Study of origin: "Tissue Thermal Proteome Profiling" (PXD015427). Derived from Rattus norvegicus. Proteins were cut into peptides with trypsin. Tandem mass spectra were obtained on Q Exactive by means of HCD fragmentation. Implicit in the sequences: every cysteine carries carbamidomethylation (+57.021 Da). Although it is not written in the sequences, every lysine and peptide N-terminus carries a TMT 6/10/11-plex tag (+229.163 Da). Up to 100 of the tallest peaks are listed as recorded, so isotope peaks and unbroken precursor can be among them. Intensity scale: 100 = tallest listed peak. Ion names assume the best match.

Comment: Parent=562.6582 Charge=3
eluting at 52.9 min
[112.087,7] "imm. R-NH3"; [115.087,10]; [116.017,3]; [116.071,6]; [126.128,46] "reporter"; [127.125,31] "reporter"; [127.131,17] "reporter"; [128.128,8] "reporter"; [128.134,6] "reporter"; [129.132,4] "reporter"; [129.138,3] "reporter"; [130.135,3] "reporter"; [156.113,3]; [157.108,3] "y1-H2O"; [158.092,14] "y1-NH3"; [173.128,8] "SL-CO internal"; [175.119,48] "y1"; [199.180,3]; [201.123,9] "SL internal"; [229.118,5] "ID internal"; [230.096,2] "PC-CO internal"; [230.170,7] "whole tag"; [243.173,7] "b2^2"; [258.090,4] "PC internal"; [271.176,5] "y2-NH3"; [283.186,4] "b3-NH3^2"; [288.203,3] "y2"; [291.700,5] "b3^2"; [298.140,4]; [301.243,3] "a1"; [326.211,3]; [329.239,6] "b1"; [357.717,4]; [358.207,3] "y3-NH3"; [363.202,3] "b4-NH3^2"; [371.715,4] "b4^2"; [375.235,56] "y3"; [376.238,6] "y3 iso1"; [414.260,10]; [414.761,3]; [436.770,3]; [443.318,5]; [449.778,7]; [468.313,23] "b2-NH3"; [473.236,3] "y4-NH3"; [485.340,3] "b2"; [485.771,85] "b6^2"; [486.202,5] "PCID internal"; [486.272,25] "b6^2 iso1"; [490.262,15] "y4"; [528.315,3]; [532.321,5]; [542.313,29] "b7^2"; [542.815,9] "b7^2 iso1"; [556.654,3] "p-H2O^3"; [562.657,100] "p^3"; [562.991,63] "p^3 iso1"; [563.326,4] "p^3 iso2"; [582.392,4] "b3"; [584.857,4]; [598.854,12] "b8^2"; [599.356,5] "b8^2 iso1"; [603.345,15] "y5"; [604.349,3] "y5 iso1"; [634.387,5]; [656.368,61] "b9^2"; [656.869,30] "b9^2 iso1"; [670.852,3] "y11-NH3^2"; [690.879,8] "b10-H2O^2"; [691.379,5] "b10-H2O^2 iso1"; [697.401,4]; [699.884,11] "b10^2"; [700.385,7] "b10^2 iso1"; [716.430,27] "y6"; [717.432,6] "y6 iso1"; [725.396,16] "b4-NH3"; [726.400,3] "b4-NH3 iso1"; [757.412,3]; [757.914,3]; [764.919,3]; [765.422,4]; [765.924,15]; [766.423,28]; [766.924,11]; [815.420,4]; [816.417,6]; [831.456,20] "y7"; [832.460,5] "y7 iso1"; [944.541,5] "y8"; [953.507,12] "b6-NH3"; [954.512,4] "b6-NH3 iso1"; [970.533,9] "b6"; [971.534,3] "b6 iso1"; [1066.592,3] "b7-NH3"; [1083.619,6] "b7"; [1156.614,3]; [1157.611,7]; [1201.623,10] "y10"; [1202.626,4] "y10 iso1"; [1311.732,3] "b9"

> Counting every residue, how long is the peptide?
The peptide is 12 residues long.

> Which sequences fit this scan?
1. VRPCIDLIDSLR, 99%

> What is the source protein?
Interferon-induced GTP-binding protein Mx1 (Mx1, P18588), residues 40 to 51; it is shared, with other genes numbering 4.

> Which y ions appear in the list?
y1, y2, y3, y4, y5, y6, y7, y8 and y10.

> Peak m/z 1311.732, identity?
It is b9 at m/z 1311.732: the first 9 residues (VRPCIDLID), charge 1+.

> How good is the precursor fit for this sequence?
Since the calculated m/z is 562.6572, the error works out to +1.8 ppm.